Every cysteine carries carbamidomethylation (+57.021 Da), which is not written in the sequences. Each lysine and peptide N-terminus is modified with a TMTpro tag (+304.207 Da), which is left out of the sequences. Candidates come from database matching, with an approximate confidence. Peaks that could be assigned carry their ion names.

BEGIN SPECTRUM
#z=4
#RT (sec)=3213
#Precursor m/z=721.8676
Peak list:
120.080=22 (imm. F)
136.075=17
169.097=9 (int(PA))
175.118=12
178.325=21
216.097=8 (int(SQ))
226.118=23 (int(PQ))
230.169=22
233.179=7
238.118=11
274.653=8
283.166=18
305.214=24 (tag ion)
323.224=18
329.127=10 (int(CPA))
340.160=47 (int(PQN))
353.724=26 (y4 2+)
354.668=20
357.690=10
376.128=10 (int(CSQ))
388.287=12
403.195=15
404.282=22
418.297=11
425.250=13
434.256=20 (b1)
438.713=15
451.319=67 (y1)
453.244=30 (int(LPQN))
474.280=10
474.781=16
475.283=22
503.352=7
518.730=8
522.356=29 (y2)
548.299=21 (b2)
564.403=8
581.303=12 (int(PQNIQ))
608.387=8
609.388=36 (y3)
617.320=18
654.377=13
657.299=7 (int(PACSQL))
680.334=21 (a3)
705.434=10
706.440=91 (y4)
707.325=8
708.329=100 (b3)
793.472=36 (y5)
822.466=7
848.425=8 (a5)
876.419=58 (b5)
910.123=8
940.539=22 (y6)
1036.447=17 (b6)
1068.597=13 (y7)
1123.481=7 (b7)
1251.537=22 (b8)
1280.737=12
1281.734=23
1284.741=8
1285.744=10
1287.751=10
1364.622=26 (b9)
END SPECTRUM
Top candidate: ENCPACSQLPQNIQFSPSAK
Estimated probability: 99%
Molecular formula: C111[13C]14H200N30[15N]4O39S2 | Theoretical neutral mass: 2883.4504 Da | Intensity explained: 64% | Bond coverage: 15 of 19 | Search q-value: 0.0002 | Protein: NEDD8-activating enzyme E1 catalytic subunit (UBA3, Q8TBC4) | Organism: Homo sapiens | Order not shown by the fragments: P4-A5, P10-I13

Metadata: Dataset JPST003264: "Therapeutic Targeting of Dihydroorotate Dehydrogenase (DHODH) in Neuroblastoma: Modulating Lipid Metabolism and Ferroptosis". Source species: Homo sapiens. The study tests whether the multi-kinase inhibitor Regorafenib acts through DHODH inhibition in neuroblastoma. Proteomes of SK-N-BE(2)C cells treated with Regorafenib or DMSO were compared with DHODH shRNA knockdown and LacZ control cells, three biological replicates each. All samples were multiplexed in one TMTpro 18-plex set and fractionated. Experimental condition: strain: SK-N-BE(2)C; material: cells; medium: DMEM with 10% fetal bovine serum; mixed conditions: Regorafenib vs DMSO vehicle, DHODH shRNA knockdown vs LacZ control; fraction: fraction 7. The sample was digested using trypsin. Acquisition: HCD on Orbitrap Fusion Lumos.